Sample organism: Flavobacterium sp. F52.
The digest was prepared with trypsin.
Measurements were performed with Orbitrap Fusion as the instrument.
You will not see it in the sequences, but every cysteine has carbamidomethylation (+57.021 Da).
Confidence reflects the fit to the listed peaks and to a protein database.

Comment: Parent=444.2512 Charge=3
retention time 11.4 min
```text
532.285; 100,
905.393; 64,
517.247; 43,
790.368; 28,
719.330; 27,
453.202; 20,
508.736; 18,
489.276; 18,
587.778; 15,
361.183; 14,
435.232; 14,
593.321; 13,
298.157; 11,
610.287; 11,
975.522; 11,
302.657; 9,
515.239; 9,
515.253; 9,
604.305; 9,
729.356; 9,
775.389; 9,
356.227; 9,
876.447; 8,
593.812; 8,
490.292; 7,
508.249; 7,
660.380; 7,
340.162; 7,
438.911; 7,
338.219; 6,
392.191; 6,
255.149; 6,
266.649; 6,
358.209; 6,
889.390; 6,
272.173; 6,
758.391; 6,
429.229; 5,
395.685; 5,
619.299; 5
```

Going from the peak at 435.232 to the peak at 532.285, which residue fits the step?
The spacing comes out at 97.053. That corresponds to proline (P), residue mass 97.053.

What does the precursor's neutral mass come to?
1329.732 Da, from (m/z − 1.00728) × 3.

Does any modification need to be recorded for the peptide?
Modifications to report: none.

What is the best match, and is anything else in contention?
KQVVSEKPYPR 99%

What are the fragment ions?
y_4 532.285
y_3 435.232
y_10-NH3++ 593.321
y_8 975.522
y_4-NH3 515.253
b_3 356.227
y_7 876.447
y_5 660.380
b_3-H2O 338.219
y_2-NH3 255.149
y_4++ 266.649
y_2 272.173
Likely co-fragmented peptide: IWKDADDKGER, 3+, precursor 444.89. Ions: y_3 361.183, y_4 489.276, y_5 604.305, y_6 719.330, b_6 729.356, y_7 790.368, y_8 905.393